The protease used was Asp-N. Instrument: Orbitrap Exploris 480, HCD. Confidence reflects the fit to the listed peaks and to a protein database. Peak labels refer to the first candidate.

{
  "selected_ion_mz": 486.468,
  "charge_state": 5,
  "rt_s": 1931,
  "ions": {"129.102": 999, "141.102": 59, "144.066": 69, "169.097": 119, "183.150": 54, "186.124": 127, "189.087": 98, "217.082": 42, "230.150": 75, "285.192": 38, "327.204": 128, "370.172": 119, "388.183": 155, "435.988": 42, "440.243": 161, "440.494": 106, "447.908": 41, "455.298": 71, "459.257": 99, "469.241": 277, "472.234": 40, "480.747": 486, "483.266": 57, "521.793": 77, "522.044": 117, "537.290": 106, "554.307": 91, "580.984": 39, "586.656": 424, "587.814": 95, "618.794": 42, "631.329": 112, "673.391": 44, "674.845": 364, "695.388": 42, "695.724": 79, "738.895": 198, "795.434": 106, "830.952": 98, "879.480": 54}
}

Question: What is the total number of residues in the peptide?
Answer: 22 amino acid residues.

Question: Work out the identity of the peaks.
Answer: 480.747 y(8)^2, 586.656 y(16)^3, 674.845 y(12)^2, 738.895 y(13)^2, 327.204 internal TKP, 169.097 internal PA, 631.329 y(11)^2, 795.434 y(14)^2, 537.290 y(9)^2, 830.952 y(15)^2, 189.087 a(2), 587.814 y(10)^2, 554.307 y(15)^3, 695.724 y(19)^3 iso1, 230.150 internal TK, 455.298 internal KPTK, 141.102 internal PA-CO, 879.480 y(16)^2, 695.388 y(19)^3, 217.082 b(2), 472.234 y(8)-NH3^2

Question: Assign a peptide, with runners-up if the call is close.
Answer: DTKPTKPAIKSSTLPRTSSQER [very strong, 99%]

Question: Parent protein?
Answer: Coiled-coil domain-containing protein AGAP005037 isoform X1 (LOC113504335, A0A7E5WNY7), residues 1119 to 1140.

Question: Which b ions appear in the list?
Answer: b2.